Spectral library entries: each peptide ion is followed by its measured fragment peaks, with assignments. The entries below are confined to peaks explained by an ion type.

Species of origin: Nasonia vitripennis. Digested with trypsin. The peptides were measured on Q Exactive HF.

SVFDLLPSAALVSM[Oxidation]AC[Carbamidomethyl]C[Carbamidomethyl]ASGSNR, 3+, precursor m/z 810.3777
175.1186 = 20% = y1
187.1073 = 42% = b2
238.1189 = 15% = internal PSA-H2O
256.1289 = 18% = internal PSA
263.1022 = 19% = internal FD
327.1660 = 44% = internal PSAA
376.1870 = 47% = internal FDL
431.1916 = 30% = b4-H2O
433.2143 = 39% = y4
440.2501 = 52% = internal PSAAL
449.2020 = 33% = b4
520.2474 = 52% = y5
534.2943 = 17% = a5
539.3192 = 38% = internal PSAALV
544.2769 = 43% = b5-H2O
562.2869 = 33% = b5
591.2844 = 34% = y6
657.3590 = 15% = b6-H2O
675.3698 = 21% = b6
751.3124 = 42% = y7
845.8848 = 15% = y17-CH4SO²⁺
877.8835 = 53% = y17²⁺
911.3422 = 67% = y8
982.3795 = 69% = y9
1129.4144 = 23% = y10
1152.4482 = 59% = y11-CH4SO
1216.4475 = 100% = y11
1251.5204 = 23% = y12-CH4SO
1315.5129 = 41% = y12
1428.5974 = 20% = y13
Conf.: 99%

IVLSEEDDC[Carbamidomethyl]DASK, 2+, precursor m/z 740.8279
102.0552 = 3% = Imm-E
129.1024 = 13% = y1-H2O
147.1125 = 11% = y1
173.1288 = 4% = internal LS-CO
185.1646 = 94% = a2
201.1234 = 11% = internal LS
213.1593 = 100% = b2
217.0815 = 3% = internal SE
234.1452 = 5% = y2
305.1809 = 4% = y3
326.2424 = 9% = b3
420.2084 = 3% = y4
459.2047 = 3% = internal LSEE
580.2371 = 15% = y5
695.2684 = 11% = y6
810.2938 = 16% = y7
921.3252 = 3% = y8-H2O
939.3312 = 27% = y8
1050.3740 = 4% = y9-H2O
1068.3715 = 24% = y9
1137.3918 = 8% = y10-H2O
1155.4094 = 67% = y10
1250.4871 = 3% = y11-H2O
1268.4927 = 71% = y11
1367.5667 = 4% = y12
Conf.: 99%